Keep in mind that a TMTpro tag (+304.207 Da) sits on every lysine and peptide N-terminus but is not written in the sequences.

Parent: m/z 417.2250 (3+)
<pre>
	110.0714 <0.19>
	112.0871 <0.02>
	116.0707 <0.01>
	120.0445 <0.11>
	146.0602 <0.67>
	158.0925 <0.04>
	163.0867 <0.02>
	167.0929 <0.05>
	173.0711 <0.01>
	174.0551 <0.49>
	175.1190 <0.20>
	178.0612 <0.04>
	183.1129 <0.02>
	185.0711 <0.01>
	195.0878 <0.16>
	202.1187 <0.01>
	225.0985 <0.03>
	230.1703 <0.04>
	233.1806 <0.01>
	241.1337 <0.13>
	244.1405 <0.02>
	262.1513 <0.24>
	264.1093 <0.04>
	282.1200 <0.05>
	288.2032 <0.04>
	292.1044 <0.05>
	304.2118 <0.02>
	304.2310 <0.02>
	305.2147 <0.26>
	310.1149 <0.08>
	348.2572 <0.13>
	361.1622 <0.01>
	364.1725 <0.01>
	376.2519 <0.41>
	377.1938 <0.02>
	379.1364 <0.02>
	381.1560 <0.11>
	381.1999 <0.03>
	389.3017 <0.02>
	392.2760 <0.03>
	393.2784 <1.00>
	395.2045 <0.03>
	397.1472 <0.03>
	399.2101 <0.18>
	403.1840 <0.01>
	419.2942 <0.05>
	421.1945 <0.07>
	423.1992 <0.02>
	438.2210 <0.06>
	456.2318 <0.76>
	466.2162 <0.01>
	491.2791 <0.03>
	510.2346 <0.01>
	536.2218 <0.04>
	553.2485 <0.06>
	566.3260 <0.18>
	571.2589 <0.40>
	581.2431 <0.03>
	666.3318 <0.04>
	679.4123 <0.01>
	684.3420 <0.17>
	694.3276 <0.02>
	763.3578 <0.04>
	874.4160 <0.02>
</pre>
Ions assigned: imm. H 110.0714, imm. R-NH3 112.0871, y1-NH3 158.0925, internal-GH-CO 167.0929, y1 175.1190, internal-GH 195.0878, internal-HS 225.0985, y2-H2O 244.1405, y2 262.1513, internal-GHS-H2O 264.1093, internal-GHS 282.1200, tag ion 305.2147, internal-DGH 310.1149, a1 348.2572, b1 376.2519, y3-H2O 381.1999, internal-DGHS 397.1472, y3 399.2101, internal-LDGH 423.1992, y4-H2O 438.2210, y4 456.2318, y5-H2O 553.2485, b2 566.3260, y5 571.2589, y6-H2O 666.3318, b3 679.4123, y6 684.3420, y7 874.4160
What it could be: {"AW(+3.99)LDGHSR": "90%"}
Chemical formula: C48[13C]7H85N15[15N]2O16
Calculated monoisotopic mass: 1248.6536 Da
From protein: 3-hydroxyanthranilate 3,4-dioxygenase (Haao, Q78JT3)
Residues: 185-192
Measured neutral mass: 1248.653 Da
Residues whose order the peaks leave open: none

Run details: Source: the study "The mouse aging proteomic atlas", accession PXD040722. Sample organism: Mus musculus. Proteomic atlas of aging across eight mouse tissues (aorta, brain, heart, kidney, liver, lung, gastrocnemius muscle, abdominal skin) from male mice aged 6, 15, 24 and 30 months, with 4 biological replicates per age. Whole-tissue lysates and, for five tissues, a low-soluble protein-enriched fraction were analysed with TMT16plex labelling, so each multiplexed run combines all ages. Sample conditions: strain: C57BL/6J; genotype: wild type; mixed in run: ages 6, 15, 24 and 30 months. The sample was digested using trypsin. Mass spectrometer used: Orbitrap Fusion Lumos.